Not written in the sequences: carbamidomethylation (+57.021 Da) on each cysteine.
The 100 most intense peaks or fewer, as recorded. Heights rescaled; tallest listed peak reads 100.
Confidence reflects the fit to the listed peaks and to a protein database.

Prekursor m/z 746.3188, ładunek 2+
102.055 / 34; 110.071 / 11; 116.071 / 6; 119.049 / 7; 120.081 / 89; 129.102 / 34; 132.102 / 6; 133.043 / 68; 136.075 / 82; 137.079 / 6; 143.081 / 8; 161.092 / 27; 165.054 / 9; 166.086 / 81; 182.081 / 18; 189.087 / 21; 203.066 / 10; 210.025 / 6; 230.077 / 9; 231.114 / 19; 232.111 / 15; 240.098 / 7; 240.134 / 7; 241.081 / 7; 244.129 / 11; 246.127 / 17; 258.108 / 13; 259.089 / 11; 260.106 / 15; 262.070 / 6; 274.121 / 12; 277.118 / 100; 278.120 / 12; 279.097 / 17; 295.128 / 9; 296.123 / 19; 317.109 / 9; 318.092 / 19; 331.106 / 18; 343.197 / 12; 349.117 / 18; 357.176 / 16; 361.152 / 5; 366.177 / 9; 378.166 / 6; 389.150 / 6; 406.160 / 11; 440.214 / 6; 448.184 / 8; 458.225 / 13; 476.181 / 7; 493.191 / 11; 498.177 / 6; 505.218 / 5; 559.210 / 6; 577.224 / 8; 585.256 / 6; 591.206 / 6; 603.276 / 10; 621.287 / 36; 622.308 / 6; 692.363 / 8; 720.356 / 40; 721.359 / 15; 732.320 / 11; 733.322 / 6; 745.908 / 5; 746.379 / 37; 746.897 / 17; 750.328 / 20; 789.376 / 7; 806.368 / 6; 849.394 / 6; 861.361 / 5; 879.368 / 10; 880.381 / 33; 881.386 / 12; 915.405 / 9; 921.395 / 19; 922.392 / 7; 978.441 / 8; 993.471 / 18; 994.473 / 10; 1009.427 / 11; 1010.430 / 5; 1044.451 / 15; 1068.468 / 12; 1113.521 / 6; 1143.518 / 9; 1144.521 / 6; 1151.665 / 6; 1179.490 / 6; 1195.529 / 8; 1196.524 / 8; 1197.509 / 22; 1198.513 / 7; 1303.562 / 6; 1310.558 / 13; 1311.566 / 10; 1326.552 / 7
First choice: TSCVEKTDFEEF
Estimated probability: 99%
Mods: only the fixed ones
Chemical formula: C64H94N14O25S
Calculated monoisotopic mass: 1490.6235 Da
Error: -0.3 ppm
Share of listed intensity explained: 43%
Backbone bonds with an ion: 9 of 11
Protein's organism: Homo sapiens
Order taken from the database: T1-S2, K6-T7
Peaks accounted for: 102.06 = E immonium; 120.08 = F immonium; 133.04 = C(cam) immonium; 161.09 = a2; 166.09 = y1; 189.09 = b2; 277.12 = y2-H2O; 278.12 = y2-H2O M+1; 295.13 = y2; 331.11 = b3-H2O; 349.12 = b3; 389.15 = int. CVE; 406.16 = y3-H2O; 448.18 = b4; 476.18 = int. SCVE; 493.19 = int. TDFE; 559.21 = b5-H2O; 577.22 = b5; 806.37 = b7; 915.41 = y7; 921.40 = b8; 922.39 = b8 M+1; 1044.45 = y8; 1068.47 = b9; 1143.52 = y9; 1144.52 = y9 M+1; 1179.49 = b10-H2O; 1197.51 = b10; 1198.51 = b10 M+1; 1303.56 = y10; 1326.55 = b11

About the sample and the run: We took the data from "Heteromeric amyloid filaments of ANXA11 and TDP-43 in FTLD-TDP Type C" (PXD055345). Sample species: Homo sapiens. Experimental condition: material: prefrontal cortex, sarkosyl-insoluble filament extract; clinical group: FTLD-TDP type C; extract: sarkosyl-insoluble, chymotrypsin digest; fraction: 1. Proteins were subjected to digestion with chymotrypsin. Setup: Q Exactive Plus, HCD.